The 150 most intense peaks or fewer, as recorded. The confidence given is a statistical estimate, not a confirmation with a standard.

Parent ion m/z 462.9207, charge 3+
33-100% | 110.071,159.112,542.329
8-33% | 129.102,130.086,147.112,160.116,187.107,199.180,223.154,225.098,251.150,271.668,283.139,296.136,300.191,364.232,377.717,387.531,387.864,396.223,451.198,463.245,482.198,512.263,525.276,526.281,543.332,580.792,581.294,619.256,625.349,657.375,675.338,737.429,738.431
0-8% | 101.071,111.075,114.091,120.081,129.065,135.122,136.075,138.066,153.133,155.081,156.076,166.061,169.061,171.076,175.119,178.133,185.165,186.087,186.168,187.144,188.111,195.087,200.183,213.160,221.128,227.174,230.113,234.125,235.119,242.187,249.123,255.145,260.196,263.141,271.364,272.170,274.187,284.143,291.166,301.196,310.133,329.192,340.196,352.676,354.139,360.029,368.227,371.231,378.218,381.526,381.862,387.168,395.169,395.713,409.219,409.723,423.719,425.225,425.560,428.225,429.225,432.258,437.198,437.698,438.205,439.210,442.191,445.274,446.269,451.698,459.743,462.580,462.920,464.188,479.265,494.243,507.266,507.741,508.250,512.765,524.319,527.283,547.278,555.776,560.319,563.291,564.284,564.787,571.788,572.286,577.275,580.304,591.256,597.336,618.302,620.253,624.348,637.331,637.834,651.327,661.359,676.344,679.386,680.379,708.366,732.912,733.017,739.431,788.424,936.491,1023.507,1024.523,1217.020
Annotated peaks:
y(1) +K: 147.112
y(2) +L: 260.196
y(4) +GQ: 445.274
y(5) +P: 542.329
y(5)++: 271.668
y(6) +H: 679.386
y(6)++: 340.196
y(8) +EQ: 936.491
y(9)++ +S: 512.263
y(10)++ +H: 580.792
y(10)+++: 387.531
y(11)++ +L: 637.331
y(11)+++: 425.225
b(2) +LL: 227.174
b(3) +H: 364.232
b(5) +SE: 580.304
b(6) +Q: 708.366
b(10)++: 564.284
y(1)-H2O: 129.102
y(1)-NH3: 130.086
y(2)-H2O: 242.187
y(3)-NH3: 371.231
y(7)-NH3++: 395.713
y(8)-H2O++: 459.743
y(10)-H2O++: 571.788
a(2): 199.180
p+++: 462.920
int. PGQ: 283.139
int. HSE: 354.139
int. EQH: 395.169
int. PGQL: 396.223
int. HSEQ: 482.198
Imm-Q: 101.071
Imm-H: 110.071
Imm-H isotope: 111.075
a(2) isotope: 200.183
y(5)++ isotope: 272.170
int. PGQ isotope: 284.143
y(10)+++ isotope: 387.864
y(11)+++ isotope: 425.560
y(9)++ isotope: 512.765
y(5) isotope: 543.332
b(10)++ isotope: 564.787
y(10)-H2O++ isotope: 572.286
y(10)++ isotope: 581.294
y(11)++ isotope: 637.834
Peptide candidates: {"LLHSEQHPGQLK": 0.99}
Modifications: none; Chemical formula: C61H99N19O18; Matched intensity: 48%; Bond coverage: 10 of 11; From protein: Pyrroline-5-carboxylate reductase 1, mitochondrial (PYCR1, P32322); Residues: 217-228; Measured neutral mass: 1385.740 Da; Residues the ladder does not order: G9-Q10
Likely interfering peptide: SVLVPHGSK, charge 2, m/z 462.27; its peaks: b(2) 187.107, y(3) 291.166, b(3) 300.191, y(4) 428.225, y(5) 525.276, y(6) 624.348, y(7) 737.429

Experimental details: Sampled organism(s): Homo sapiens. Sample details: strain: HCA2-hTert; material: primary fibroblasts; genotype: ATG7 knockout; treatment: heavy SILAC labeling (13C6 Arg, 13C6 Lys); time: 2 days of labeling; medium: SILAC MEM with 15% dialyzed FBS; setting: confluent quiescent culture. MS/MS fragmentation: HCD.